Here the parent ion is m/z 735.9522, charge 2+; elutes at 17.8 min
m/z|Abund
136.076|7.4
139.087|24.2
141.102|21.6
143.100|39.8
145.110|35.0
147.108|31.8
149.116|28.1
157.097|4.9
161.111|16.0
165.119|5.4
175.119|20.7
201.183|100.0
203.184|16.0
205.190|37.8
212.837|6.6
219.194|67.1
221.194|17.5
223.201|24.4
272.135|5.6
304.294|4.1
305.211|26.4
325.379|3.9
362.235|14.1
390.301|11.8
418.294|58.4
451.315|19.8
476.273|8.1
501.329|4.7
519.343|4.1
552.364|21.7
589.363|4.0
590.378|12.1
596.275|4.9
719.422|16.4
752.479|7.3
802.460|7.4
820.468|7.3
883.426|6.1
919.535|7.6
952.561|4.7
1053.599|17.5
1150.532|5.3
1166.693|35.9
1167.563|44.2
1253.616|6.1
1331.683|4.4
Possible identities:
1. (itraq8)-LTAETVTK(itraq8) (high)
PTMs: an iTRAQ 8-plex tag on the N-terminus and an iTRAQ 8-plex tag on K8
Chemical formula: C51[13C]14H115N15[15N]2O20
Precursor error: -1.1 ppm
Explained intensity: 26%
Bonds covered: 7 of 7
Precursor neutral mass: 1469.890 Da
Fragment assignments:
tag ion	305.211
a1	390.301
b1	418.294
y1	451.315
b2-H2O	501.329
b2	519.343
y2	552.364
b3	590.378
b4	719.422
y4	752.479
b5-H2O	802.460
b5	820.468
b6	919.535
y6	952.561
y7	1053.599

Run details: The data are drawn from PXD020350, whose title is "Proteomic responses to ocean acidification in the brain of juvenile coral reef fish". The analysed material came from Acanthochromis polyacanthus. Sample details: material: whole brain; time: juvenile, 5 weeks old; extract: protein, tryptic peptides, SCX fractionated; mixed channels: control and elevated CO2 (short-term, long-term, inter-generational) for sensitive and tolerant parental phenotypes. Proteins were digested with trypsin. Instrument used: Q Exactive HF.